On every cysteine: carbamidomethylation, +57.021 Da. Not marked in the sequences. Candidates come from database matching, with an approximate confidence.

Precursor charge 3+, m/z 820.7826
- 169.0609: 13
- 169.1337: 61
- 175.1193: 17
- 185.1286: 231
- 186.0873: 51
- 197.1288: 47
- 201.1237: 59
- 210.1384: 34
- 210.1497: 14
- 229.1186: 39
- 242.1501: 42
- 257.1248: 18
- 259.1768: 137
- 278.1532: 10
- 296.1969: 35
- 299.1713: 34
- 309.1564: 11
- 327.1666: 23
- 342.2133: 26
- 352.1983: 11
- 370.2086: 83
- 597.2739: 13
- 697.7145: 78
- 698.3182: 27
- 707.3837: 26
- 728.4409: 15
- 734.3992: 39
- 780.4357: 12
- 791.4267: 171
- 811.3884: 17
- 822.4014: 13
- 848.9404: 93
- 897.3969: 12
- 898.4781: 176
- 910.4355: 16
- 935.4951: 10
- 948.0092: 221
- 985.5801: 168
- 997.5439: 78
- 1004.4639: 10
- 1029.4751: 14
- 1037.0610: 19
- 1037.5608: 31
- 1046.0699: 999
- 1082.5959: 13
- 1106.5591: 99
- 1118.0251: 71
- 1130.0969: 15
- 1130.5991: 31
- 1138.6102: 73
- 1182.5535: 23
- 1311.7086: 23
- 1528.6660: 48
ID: ALGQPVVVDNRPGGN(+0.98)GSIAAQLVAR
Confidence in the match: highly likely
Modifications: deamidation on N15
Elemental formula: C105H178N34O34
Theoretical neutral mass: 2459.3245 Da
Precursor mass error: +0.6 ppm
Backbone bonds with an ion: 13 of 24
Source protein: Probable extra-cytoplasmic solute receptor (H16_A2384, Q0K942)
Protein positions: 72-96
Protein's organism: Cupriavidus necator
Annotation: {"y21++": 1046.0699, "b2+": 185.1286, "y19++": 948.0092, "y18++": 898.4781, "y16++": 791.4267, "y10+": 985.5801, "y17++": 848.9404, "b4+": 370.2086, "y20++": 997.5439, "y23++": 1138.6102, "internal PV-CO": 169.1337, "internal SI": 201.1237, "internal GQ": 186.0873, "internal PV": 197.1288, "b3+": 242.1501, "y15++": 734.3992, "internal PVV": 296.1969, "internal LGQ": 299.1713, "y23-NH3++ isotope": 1130.5991, "y21-NH3++": 1037.5608, "a4+": 342.2133, "y14+": 1311.7086, "y21-H2O++": 1037.0610, "y1+": 175.1193, "y23-NH3++": 1130.0969, "y7+": 728.4409, "y11-H2O+": 1082.5959, "b4-H2O+": 352.1983}

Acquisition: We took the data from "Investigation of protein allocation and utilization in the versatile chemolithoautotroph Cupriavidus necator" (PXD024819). Biological source: Cupriavidus necator H16. The sample: strain: H16 (DSM 428); genome: GCA_000009285.2; material: whole cells; setting: chemostat steady state; medium: minimal medium, ammonium limitation (fructose carbon source); dilution rate: 0.25 per hour. The protease used was trypsin. Spectra were acquired by HCD fragmentation; the instrument was Q Exactive HF.